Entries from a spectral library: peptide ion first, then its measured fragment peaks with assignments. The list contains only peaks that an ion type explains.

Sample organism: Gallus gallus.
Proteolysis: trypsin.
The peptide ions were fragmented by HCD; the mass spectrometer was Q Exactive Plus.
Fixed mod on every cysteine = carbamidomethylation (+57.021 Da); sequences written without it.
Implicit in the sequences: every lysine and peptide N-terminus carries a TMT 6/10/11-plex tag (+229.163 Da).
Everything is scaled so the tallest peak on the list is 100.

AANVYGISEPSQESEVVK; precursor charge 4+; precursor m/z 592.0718
136.08: 67 [imm Y]
230.17: 100 [whole tag]
313.15: 11 [int. PSQ]
376.27: 85 [y1]
442.19: 9 [int. EPSQ]
475.34: 55 [y2]
486.29: 36 [b3]
557.36: 14 [a4]
574.41: 20 [y3]
585.36: 49 [b4]
748.42: 16 [b5]
805.44: 37 [b6]
1134.60: 10 [b9]
Confidence: very high

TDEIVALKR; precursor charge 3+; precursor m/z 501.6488
102.05: 11 [imm E]
112.09: 11 [imm R-NH3]
175.12: 88 [y1]
230.17: 100 [whole tag]
331.22: 11 [b1]
446.24: 48 [b2]
464.83: 33 [y6++]
515.35: 17 [y2-NH3]
529.35: 56 [y7++]
575.29: 68 [b3]
586.86: 20 [y8++]
628.44: 13 [y3-NH3]
660.37: 10 [a4]
688.37: 70 [b4]
699.47: 26 [y4-NH3]
787.43: 18 [b5]
858.48: 15 [b6]
Confidence: very high

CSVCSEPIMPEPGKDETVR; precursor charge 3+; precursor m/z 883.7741
175.12: 22 [y1]
183.15: 18 [int. PI-CO]
211.14: 11 [int. PI]
230.17: 27 [whole tag]
362.21: 7 [a1]
390.20: 9 [b1]
477.23: 12 [b2]
504.28: 22 [y4]
565.82: 61 [y8++]
576.30: 16 [b3]
678.87: 49 [y10++]
736.33: 19 [b4]
744.39: 25 [y11++]
823.37: 16 [b5]
849.46: 29 [y13++]
853.45: 9 [int. PEPGKD]
878.10: 8 [p-NH3+++]
924.41: 13 [a6]
952.40: 100 [b6]
1049.46: 9 [b7]
1073.52: 7 [b15++]
1130.64: 31 [y8]
1162.55: 23 [b8]
1238.08: 9 [b18++]
1293.57: 12 [b9]
1356.73: 59 [y10]
1519.67: 9 [b11]
Confidence: very high

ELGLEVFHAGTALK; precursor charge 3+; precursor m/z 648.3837
102.06: 4 [imm E]
110.07: 100 [imm H]
120.08: 34 [imm F]
181.11: 5 [int. HA-CO]
209.10: 10 [int. HA]
230.17: 14 [whole tag]
257.14: 4 [int. FH-CO]
285.13: 5 [int. FH]
359.21: 6 [b1]
376.27: 25 [y1]
454.78: 3 [y7-H2O++]
463.78: 9 [y7++]
472.30: 3 [b2]
489.36: 15 [y2]
529.32: 9 [b3]
560.40: 13 [y3]
577.82: 11 [b8++]
613.34: 7 [b9++]
614.41: 4 [a4]
641.85: 3 [b10++]
642.40: 18 [b4]
661.44: 9 [y4]
683.37: 6 [b11-H2O++]
700.45: 4 [y5-H2O]
718.46: 49 [y5]
743.45: 5 [a5]
771.44: 60 [b5]
789.50: 39 [y6]
842.51: 5 [a6]
870.51: 52 [b6]
926.56: 8 [y7]
989.59: 7 [a7]
1017.58: 42 [b7]
Confidence: very high

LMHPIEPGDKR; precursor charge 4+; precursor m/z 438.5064
110.07: 100 [imm H]
112.09: 4 [imm R-NH3]
158.09: 6 [y1-NH3]
175.12: 16 [y1]
183.15: 15 [int. PI-CO]
211.14: 6 [int. PI]
230.17: 16 [whole tag]
266.69: 39 [y2++]
315.26: 5 [a1]
340.19: 3 [int. PIE]
343.25: 19 [b1]
380.89: 4 [y8+++]
401.24: 22 [y5++]
446.30: 4 [a2]
456.76: 6 [y6-H2O++]
465.76: 9 [y6++]
474.29: 27 [b2]
522.30: 15 [y7++]
570.83: 15 [y8++]
583.36: 8 [a3]
611.35: 12 [b3]
629.39: 29 [y3-H2O]
Confidence: very high

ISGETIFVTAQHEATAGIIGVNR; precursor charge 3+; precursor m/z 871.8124
110.07: 89 [imm H]
120.08: 75 [imm F]
175.12: 28 [y1]
230.17: 33 [whole tag]
249.10: 14 [int. HE-H2O]
267.11: 17 [int. HE]
315.26: 14 [a1]
343.25: 16 [b1]
445.25: 21 [y4]
558.33: 13 [y5]
616.35: 20 [b4]
619.33: 19 [y12++]
699.38: 11 [b5-H2O]
717.40: 58 [b5]
728.44: 35 [y7]
799.48: 29 [y8]
821.93: 23 [b13++]
830.48: 100 [b6]
857.45: 13 [b14++]
866.14: 14 [p-NH3+++]
900.52: 42 [y9]
971.56: 83 [y10]
977.55: 68 [b7]
1076.62: 34 [b8]
1100.60: 69 [y11]
1177.66: 15 [b9]
1237.66: 50 [y12]
1248.70: 13 [b10]
1365.72: 15 [y13]
1376.76: 27 [b11]
1537.81: 13 [y15]
Confidence: very high